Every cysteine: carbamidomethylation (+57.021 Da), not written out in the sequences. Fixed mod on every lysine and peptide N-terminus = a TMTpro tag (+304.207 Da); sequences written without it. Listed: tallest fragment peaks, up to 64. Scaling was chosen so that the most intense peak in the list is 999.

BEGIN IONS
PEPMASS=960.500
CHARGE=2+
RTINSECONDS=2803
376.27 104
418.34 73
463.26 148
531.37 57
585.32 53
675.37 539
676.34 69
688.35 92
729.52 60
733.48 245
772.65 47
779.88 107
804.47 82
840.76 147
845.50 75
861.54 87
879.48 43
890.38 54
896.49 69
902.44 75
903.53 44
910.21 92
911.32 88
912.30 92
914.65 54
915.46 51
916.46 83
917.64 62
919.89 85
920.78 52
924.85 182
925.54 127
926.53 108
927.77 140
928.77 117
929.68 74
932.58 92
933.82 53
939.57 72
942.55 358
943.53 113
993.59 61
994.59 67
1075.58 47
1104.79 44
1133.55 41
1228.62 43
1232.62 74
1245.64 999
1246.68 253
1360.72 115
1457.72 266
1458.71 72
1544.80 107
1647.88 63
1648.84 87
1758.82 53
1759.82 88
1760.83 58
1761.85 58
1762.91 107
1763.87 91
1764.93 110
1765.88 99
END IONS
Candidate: ASPDGLCQVSLQQGR
Confidence: 99%
Could also be: none
Molecular formula: C73[13C]7H135N23[15N]2O27S
Explained intensity: 42%
Bonds covered: 7 of 14
Organism: Homo sapiens
Order not shown by the fragments: G5-L6, C7-Q8, S10-R15
Interpreted peaks:
| m/z | ion |
|---|---|
| 688.35 | y6 |
| 1075.58 | y9 |
| 1245.64 | y11 |
| 1360.72 | y12 |
| 1457.72 | y13 |
| 729.52 | y13++ |
| 1544.80 | y14 |
| 376.27 | b1 |
| 463.26 | b2 |
| 675.37 | b4 |
| 845.50 | b6 |
| 1133.55 | b8 |
| 1232.62 | b9 |
| 1228.62 | y11-NH3 |
| 676.34 | b4 isotope |
| 1246.68 | y11 isotope |
| 1458.71 | y13 isotope |

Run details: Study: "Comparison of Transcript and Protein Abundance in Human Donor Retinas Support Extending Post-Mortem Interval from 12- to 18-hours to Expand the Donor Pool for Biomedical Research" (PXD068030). The material is from Homo sapiens. Recorded for this sample: material: retina (macular punch inferior to fovea); mixed in multiplex: post-mortem interval 12 h and 18 h, 7 donors; fraction: high pH fraction 21% acetonitrile. Proteolysis was carried out with trypsin. MS2 spectra: CID, acquired on Orbitrap Eclipse. Fragment masses are of low resolution, good to about 0.5 m/z.